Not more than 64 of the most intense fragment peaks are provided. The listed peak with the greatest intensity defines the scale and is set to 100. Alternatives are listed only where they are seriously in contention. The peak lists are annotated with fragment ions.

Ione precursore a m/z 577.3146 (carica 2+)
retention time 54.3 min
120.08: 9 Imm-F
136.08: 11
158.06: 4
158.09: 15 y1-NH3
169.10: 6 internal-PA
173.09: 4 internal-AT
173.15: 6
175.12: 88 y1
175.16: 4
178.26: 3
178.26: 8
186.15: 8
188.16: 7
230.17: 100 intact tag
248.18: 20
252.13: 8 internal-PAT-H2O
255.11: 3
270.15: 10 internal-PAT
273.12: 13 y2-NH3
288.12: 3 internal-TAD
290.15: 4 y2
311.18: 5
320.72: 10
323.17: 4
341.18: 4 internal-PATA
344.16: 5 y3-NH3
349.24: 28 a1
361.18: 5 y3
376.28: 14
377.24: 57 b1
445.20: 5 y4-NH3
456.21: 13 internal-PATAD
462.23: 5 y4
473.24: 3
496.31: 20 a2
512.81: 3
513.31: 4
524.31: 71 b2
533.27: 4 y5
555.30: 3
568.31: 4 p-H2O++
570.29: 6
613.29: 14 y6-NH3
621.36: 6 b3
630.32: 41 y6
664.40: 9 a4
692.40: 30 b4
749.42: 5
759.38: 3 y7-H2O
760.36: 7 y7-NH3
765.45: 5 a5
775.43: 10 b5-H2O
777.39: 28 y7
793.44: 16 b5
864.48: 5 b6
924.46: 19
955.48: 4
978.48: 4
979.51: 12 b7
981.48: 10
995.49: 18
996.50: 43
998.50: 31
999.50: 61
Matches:
* [+229.1629]-FFPATADR | secure
PTMs: a TMT 6/10/11-plex tag on the N-terminus; Monoisotopic mass: 1152.6130 Da; Precursor mass error: +1.4 ppm; Explained intensity: 67%; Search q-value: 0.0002; Precursor neutral mass: 1152.615 Da; Residues the ladder does not order: none

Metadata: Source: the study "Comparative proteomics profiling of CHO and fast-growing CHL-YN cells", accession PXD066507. Species: Cricetulus griseus. Conditions of this sample: tmt channels: CHO-K1-IgG cells, CHL-YN-IgG cells, lung tissue (triplicates); fraction: 12. The digesting enzyme was trypsin. The measurements used Orbitrap Fusion Lumos as the mass spectrometer and HCD for fragmentation.